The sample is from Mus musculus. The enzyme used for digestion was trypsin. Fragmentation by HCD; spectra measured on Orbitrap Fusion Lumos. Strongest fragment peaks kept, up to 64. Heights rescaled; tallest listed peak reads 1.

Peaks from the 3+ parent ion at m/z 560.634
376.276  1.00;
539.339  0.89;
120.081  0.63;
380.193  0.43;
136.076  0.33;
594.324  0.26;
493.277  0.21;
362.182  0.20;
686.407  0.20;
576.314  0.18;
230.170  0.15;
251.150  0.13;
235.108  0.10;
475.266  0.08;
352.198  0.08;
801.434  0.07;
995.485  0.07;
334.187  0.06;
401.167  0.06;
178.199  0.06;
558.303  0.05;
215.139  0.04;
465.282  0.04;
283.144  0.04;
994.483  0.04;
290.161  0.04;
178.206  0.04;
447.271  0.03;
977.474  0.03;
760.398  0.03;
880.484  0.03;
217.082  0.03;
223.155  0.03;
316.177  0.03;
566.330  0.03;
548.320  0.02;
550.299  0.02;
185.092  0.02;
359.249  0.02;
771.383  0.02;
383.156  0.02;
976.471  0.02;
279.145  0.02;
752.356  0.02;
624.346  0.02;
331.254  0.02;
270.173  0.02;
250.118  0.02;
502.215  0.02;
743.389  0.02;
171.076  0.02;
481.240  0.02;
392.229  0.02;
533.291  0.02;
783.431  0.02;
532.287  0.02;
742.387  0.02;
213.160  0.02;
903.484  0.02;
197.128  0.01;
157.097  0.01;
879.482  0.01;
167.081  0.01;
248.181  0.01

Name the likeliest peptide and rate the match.
EIHLTPSTDFYK(tmt) (confidence 99%)

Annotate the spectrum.
376.276 = y1; 539.339 = y2; 270.173 = y2²⁺; 686.407 = y3; 801.434 = y4; 380.193 = b3; 493.277 = b4; 594.324 = b5; 994.483 = b9; 359.249 = y1-NH3; 783.431 = y4-H2O; 362.182 = b3-H2O; 475.266 = b4-H2O; 576.314 = b5-H2O; 760.398 = b7-H2O; 976.471 = b9-H2O; 215.139 = a2; 352.198 = a3; 465.282 = a4; 566.330 = a5; 157.097 = int PS-CO; 167.081 = int PS-H2O; 185.092 = int PS; 217.082 = int TD; 223.155 = int IH-CO; 251.150 = int IH; 401.167 = int PSTD; 120.081 = imm. F; 136.076 = imm. Y; 230.170 = tag ion

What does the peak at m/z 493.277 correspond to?
The ion b4 accounts for m/z 493.277: the first 4 residues (EIHL), charge 1+.